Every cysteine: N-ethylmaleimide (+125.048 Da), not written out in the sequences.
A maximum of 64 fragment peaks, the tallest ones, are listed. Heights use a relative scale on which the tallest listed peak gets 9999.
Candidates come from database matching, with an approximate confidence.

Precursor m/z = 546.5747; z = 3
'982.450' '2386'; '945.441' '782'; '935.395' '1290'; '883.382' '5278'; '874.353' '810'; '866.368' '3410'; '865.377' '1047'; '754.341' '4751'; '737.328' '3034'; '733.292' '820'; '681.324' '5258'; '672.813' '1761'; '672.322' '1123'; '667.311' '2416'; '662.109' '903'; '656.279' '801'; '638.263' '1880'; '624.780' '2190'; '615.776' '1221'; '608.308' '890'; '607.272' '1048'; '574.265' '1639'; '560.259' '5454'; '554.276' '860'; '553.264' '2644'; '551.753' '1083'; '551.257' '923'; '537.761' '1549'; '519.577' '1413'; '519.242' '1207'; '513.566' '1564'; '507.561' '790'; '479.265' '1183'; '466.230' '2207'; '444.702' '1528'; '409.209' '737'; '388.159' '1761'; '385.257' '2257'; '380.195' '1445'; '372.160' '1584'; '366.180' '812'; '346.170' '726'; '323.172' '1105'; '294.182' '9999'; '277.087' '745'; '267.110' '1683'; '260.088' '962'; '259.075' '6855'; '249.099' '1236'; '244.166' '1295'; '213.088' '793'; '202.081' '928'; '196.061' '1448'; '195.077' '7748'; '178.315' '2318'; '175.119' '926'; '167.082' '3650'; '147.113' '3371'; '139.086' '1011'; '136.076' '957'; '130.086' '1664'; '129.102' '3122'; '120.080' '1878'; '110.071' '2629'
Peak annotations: y1 +K at 147.113, y2 +F at 294.182, y3 +D at 409.209, y4 +G at 466.230, y5 +S at 553.264, y6 +N at 667.311, y7 +S at 754.341, y8 +E at 883.382, y9 +V at 982.450, y10 2+ +H at 560.259, y11 2+ +E at 624.780, y12 2+ +L at 681.324, b2 +EM[Oxidation] at 277.087, b5 +LEH at 656.279, y1-H2O at 129.102, y1-NH3 at 130.086, y8-H2O at 865.377, y10-H2O 2+ at 551.257, y10-NH3 2+ at 551.753, y11-H2O 2+ at 615.776, y12-H2O 2+ at 672.322, y12-NH3 2+ at 672.813, b2-CH4SO at 213.088, b2-H2O at 259.075, b3-H2O at 372.160, b5-H2O at 638.263, b6-H2O at 737.328, b7-H2O at 866.368, int(SN) at 202.081, int(EH-H2O) at 249.099, int(SGD) at 260.088, int(EH) at 267.110, int(EHV) at 366.180, int(LEH) at 380.195, int(LEHV) at 479.265, immonium H at 110.071, immonium F at 120.080
First choice: EM[Oxidation]LEHVESNSGDFK (prob. 99%)
Elemental formula: C68H104N18O27S; Theoretical neutral mass: 1636.7039 Da; Share of listed intensity explained: 68%; Cleavages seen: 12 of 13; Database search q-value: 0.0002; Organism: Rhodotorula toruloides; Order taken from the database: E1-M2

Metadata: Species listed for the study: Yarrowia lipolytica and Rhodotorula toruloides. Experimental condition: strain: IFO0880; material: cells; method: label-free data-dependent acquisition, Orbitrap Fusion Lumos. Proteolysis: trypsin. MS2 fragmentation method: HCD.